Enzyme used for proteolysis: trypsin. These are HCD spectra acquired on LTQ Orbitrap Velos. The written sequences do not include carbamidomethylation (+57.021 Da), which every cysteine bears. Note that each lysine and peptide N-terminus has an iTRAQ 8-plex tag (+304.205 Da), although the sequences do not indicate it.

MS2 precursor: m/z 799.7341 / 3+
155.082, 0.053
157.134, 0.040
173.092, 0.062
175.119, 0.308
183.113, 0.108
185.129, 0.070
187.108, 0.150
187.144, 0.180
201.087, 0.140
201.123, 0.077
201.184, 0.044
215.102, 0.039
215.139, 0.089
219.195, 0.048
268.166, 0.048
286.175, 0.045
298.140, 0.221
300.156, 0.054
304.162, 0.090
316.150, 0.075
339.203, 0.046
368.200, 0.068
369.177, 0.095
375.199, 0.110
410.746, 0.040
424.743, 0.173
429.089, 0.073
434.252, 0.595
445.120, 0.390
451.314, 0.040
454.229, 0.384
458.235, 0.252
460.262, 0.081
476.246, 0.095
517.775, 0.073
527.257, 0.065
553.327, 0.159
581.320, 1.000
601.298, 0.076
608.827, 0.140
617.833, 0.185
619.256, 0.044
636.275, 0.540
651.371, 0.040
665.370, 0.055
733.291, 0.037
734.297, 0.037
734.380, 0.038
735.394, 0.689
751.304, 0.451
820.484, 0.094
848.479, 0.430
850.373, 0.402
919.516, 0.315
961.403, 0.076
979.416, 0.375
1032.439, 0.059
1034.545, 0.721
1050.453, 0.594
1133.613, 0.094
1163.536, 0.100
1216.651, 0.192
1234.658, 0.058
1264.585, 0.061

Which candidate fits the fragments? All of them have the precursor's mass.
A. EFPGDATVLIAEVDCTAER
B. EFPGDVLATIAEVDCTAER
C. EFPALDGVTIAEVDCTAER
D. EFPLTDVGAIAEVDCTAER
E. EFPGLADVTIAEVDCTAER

Choice E (EFPGLADVTIAEVDCTAER). Matches (b and y ions) = 14 for A, 16 for B, 16 for C, 13 for D and 19 for E.

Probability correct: 0.99
Ion assignments: [(155.082, "int(PG)"), (157.134, "int(LA-CO)"), (173.092, "int(TA)"), (175.119, "y1"), (183.113, "int(VT-H2O)"), (185.129, "int(LA)"), (187.108, "int(DV-CO)"), (187.144, "int(TI-CO)"), (201.087, "int(AE)"), (201.123, "int(VT)"), (215.102, "int(DV)"), (215.139, "int(TI)"), (268.166, "int(PGL)"), (286.175, "int(TIA)"), (298.140, "int(DVT-H2O)"), (300.156, "int(LAD)"), (304.162, "y2"), (316.150, "int(DVT)"), (339.203, "int(PGLA)"), (375.199, "y3"), (434.252, "b1"), (454.229, "int(PGLAD)"), (458.235, "y4-H2O"), (476.246, "y4"), (553.327, "a2"), (581.320, "b2"), (619.256, "y5-NH3"), (636.275, "y5"), (733.291, "y6-H2O"), (735.394, "b4"), (751.304, "y6"), (820.484, "a5"), (848.479, "b5"), (850.373, "y7"), (919.516, "b6"), (961.403, "y8-H2O"), (979.416, "y8"), (1032.439, "y9-H2O"), (1034.545, "b7"), (1050.453, "y9"), (1133.613, "b8"), (1163.536, "y10"), (1216.651, "b9-H2O"), (1234.658, "b9"), (1264.585, "y11")]